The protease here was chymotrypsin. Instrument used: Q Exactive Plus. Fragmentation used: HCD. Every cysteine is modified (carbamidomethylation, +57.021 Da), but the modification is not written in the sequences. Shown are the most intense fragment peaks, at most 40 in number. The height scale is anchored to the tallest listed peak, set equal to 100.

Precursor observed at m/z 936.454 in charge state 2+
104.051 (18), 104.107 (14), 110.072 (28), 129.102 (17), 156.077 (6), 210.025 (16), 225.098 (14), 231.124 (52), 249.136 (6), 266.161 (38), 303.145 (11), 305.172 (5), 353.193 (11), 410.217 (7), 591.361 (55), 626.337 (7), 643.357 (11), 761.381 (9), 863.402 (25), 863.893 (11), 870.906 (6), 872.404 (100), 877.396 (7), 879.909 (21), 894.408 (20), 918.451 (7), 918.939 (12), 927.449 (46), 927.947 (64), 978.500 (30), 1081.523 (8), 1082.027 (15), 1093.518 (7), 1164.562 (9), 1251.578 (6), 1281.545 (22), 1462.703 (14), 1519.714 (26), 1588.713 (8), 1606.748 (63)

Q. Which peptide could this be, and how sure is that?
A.
1) KHSGPNSADSANDGFVRL, probability 99%

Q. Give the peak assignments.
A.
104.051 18 unknown
104.107 14 unknown
110.072 28 imm H
129.102 17 unknown
156.077 6 unknown
210.025 16 unknown
225.098 14 int HS
231.124 52 unknown
249.136 6 b2-NH3
266.161 38 b2
303.145 11 unknown
305.172 5 unknown
353.193 11 b3
410.217 7 b4
591.361 55 y5
626.337 7 unknown
643.357 11 unknown
761.381 9 unknown
863.402 25 y17-H2O^2+
863.893 11 y17-NH3^2+
870.906 6 b17^2+
872.404 100 y17^2+
877.396 7 unknown
879.909 21 unknown
894.408 20 b9
918.451 7 unknown
918.939 12 unknown
927.449 46 precursor-H2O^2+
927.947 64 precursor-NH3^2+
978.500 30 y9
1081.523 8 unknown
1082.027 15 unknown
1093.518 7 y10
1164.562 9 y11
1251.578 6 unknown
1281.545 22 b13
1462.703 14 y14
1519.714 26 y15
1588.713 8 unknown
1606.748 63 y16

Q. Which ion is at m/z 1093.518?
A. The peak at m/z 1093.518 is assigned to y10, which represents the last 10 residues (DSANDGFVRL), charge 1+.

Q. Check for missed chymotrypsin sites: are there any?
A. The missed-cleavage count is 1, with no cut after F15.

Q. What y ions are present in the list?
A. y5, y9, y10, y11, y14, y15, y16 and y17.